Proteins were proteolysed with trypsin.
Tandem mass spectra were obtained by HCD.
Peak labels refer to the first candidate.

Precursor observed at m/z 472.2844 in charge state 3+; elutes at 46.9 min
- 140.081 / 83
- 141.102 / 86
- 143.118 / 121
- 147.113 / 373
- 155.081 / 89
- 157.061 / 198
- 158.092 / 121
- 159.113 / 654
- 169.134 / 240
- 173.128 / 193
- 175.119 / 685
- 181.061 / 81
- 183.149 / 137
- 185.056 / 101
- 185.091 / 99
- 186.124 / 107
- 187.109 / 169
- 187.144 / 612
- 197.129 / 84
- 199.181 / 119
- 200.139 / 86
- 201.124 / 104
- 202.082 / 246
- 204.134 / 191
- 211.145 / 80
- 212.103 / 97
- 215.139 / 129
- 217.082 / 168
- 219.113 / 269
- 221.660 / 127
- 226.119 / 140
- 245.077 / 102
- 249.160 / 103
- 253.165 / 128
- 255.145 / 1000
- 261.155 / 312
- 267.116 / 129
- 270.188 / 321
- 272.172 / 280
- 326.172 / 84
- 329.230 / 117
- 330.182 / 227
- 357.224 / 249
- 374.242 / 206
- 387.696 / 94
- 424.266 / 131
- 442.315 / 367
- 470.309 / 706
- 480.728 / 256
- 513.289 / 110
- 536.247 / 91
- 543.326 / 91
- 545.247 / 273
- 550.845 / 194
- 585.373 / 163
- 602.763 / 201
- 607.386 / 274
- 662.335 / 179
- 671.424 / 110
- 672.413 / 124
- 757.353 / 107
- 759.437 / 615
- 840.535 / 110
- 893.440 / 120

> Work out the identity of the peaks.
147.113 y1, 185.056 b2-NH3, 186.124 y2-H2O, 187.109 y2-NH3, 202.082 b2, 204.134 y2, 261.155 y3, 374.242 y4, 550.845 y10²⁺, 607.386 y11²⁺

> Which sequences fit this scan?
SNLKRVTLELGGK [high, 99%]

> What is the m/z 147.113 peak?
You are looking at y1 at m/z 147.113, which corresponds to the last residue (K), charge 1+.